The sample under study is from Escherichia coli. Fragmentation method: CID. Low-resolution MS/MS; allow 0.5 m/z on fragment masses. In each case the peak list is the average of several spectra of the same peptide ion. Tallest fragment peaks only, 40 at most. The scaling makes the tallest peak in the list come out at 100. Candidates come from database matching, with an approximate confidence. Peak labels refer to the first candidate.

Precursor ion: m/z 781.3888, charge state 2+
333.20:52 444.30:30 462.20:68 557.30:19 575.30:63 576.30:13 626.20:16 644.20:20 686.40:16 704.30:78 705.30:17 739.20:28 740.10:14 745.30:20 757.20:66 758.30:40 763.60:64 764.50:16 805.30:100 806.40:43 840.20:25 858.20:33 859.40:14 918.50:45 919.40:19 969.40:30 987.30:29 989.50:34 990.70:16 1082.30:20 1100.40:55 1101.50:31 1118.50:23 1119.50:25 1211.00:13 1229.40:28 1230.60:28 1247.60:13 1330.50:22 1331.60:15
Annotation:
333.20	y3
462.20	y4
575.30	y5
704.30	y6
805.30	y7
918.50	y8
989.50	y9
1118.50	y10
1247.60	y11
644.20	b7
757.20	b8
858.20	b9
987.30	b10
1100.40	b11
1229.40	b12
1330.50	b13
557.30	y5-H2O
686.40	y6-H2O
626.20	b7-H2O
739.20	b8-H2O
840.20	b9-H2O
969.40	b10-H2O
444.30	b5 or y4-H2O
576.30	y5 13C
705.30	y6 13C
740.10	b8-H2O 13C
758.30	b8 13C
806.40	y7 13C
919.40	y8 13C
1101.50	b11 13C
1230.60	b12 13C
1331.60	b13 13C
What it could be:
#1 GGSLEEALTELETGR - confident
Calculated mass: 1560.7631 Da | Share of listed intensity explained: 86% | Cleavages seen: 10 of 14 | Protein: NADH-quinone oxidoreductase subunit G (nuoG, P33602) | Order taken from the database: G1-L4, G14-R15